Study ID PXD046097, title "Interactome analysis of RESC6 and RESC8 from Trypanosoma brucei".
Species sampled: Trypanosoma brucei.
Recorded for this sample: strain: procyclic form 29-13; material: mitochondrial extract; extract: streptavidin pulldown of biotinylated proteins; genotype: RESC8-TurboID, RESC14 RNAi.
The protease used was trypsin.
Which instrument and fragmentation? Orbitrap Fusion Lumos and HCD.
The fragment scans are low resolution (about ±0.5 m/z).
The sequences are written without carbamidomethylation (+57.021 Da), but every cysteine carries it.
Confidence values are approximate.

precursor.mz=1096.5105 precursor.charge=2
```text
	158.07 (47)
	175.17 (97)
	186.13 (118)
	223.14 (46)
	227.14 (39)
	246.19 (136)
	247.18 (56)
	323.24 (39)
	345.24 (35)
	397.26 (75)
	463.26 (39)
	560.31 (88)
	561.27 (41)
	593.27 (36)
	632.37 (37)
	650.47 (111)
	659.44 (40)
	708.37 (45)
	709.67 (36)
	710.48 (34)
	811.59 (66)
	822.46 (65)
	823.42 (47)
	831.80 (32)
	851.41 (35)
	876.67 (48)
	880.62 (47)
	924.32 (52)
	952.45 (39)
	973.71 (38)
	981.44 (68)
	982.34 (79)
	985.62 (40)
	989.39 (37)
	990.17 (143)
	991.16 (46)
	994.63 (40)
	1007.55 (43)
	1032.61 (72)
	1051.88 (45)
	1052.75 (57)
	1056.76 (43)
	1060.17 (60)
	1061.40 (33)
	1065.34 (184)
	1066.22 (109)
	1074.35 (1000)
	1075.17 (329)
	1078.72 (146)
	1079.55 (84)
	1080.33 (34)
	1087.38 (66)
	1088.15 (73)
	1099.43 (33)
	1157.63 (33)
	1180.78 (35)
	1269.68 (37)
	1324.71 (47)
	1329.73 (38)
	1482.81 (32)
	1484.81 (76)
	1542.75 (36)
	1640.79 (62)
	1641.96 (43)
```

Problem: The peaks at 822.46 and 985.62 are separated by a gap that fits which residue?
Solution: Gap of 163.16 observed, consistent with residue mass 163.06 for tyrosine (Y).

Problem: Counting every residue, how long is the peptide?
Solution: It contains 20 residues.

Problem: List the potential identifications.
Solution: NVPEMHSQGLNYGDGPVYSK (0.99)

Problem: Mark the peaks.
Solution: [(186.13, "a2"), (397.26, "y3"), (593.27, "y5"), (632.37, "y6-H2O"), (650.47, "y6"), (708.37, "b6"), (811.59, "y15++"), (822.46, "y8"), (952.45, "a9"), (985.62, "y9"), (990.17, "y18++"), (1099.43, "y10"), (1269.68, "y12"), (1484.81, "y14"), (1542.75, "b14")]

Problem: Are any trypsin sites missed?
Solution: None were missed.

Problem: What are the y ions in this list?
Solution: y3, y5, y6, y8, y9, y10, y12, y14, y15 and y18.

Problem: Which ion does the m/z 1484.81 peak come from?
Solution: It is y14 at m/z 1484.81: the last 14 residues (SQGLNYGDGPVYSK), charge 1+.

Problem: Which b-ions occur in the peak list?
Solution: b6 and b14.